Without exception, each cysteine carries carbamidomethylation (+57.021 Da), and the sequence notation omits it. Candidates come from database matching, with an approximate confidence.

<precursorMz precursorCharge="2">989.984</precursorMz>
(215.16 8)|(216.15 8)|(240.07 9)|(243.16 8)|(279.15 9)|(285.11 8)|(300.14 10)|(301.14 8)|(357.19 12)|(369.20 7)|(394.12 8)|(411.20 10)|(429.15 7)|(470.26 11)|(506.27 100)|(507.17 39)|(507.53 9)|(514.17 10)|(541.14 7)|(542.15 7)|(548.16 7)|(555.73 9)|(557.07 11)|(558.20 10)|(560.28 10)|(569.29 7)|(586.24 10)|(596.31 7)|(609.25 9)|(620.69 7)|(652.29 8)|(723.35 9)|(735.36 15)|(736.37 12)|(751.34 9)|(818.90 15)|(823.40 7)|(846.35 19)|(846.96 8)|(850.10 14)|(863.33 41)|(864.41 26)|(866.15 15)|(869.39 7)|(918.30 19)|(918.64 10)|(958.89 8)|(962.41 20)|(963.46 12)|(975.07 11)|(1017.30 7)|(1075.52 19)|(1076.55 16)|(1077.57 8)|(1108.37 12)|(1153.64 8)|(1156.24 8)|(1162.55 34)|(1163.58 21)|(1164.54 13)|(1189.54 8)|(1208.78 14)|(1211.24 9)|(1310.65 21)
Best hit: IENGQQFSLVQGGDPFSR (prob. 0.99)
Molecular formula: C86H131N25O29; Theoretical neutral mass: 1977.9545 Da; Bonds covered: 9 of 17; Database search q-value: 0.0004; Species: Trichodesmium erythraeum
Matched peaks: a2 (215.16), b2 (243.16), b3 (357.19), y4 (506.27), y4 isotope (507.17), a5 (514.17), b5 (542.15), b6-H2O (652.29), y7 (735.36), y8-NH3 (846.35), y8 (863.33), y8 isotope (864.41), y16++ (869.39), y9 (962.41), y9 isotope (963.46), y10 (1075.52), y10 isotope (1076.55), y11 (1162.55), y11 isotope (1163.58)

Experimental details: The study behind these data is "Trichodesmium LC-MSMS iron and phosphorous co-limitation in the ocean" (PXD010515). Sample species: Trichodesmium erythraeum IMS101. Digestion: trypsin. Measurements were performed with Orbitrap Fusion as the instrument. Low-resolution MS/MS; allow 0.5 m/z on fragment masses.